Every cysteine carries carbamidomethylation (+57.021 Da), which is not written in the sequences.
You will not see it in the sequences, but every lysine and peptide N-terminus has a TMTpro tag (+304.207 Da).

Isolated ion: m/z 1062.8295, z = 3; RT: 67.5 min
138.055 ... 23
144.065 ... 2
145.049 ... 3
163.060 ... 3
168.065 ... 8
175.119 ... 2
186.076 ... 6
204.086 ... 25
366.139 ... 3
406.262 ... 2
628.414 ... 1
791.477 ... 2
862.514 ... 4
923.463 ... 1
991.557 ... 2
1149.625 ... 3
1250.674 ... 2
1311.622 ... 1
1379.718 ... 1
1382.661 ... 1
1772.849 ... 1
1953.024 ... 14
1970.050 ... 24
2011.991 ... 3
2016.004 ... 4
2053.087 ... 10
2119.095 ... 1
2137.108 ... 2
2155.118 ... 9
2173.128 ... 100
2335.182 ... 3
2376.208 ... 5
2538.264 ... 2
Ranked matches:
  TAN[Glycan:HexNAc2Hex5]ETSAEAYNLLLR (0.90)
PTMs: an N-glycan of composition HexNAc2Hex5 on N3; Molecular formula: C125[13C]7H217N23[15N]2O64; Cleavages seen: 9 of 14; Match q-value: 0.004; Source protein: Laminin subunit gamma-1 (Lamc1, F1MAA7); Position in protein: 1201-1215; Organism: Rattus norvegicus
Ion assignments: 175.12 is y1 +R, 628.41 is y5, 791.48 is y6 +Y, 862.51 is y7 +A, 991.56 is y8 +E, 1149.63 is y10 +SA, 1250.67 is y11 +T, 1379.72 is y12 +E, 406.26 is b1 +T, 138.06 is HexNAc fragment oxonium, 144.07 is HexNAc fragment oxonium, 168.07 is HexNAc-2H2O oxonium, 186.08 is HexNAc-H2O oxonium, 204.09 is HexNAc oxonium, 366.14 is HexHexNAc oxonium, 1970.05 is Y0, 2173.13 is Y1, 2376.21 is Y2, 2538.26 is Y3

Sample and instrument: Sample: Rattus norvegicus. Sample conditions: material: hippocampus; time: aged (70 weeks old at start); tmt mix: ethanol gavage and water gavage rats; fraction: 20. The protease used was trypsin. Spectra were acquired on Q Exactive HF.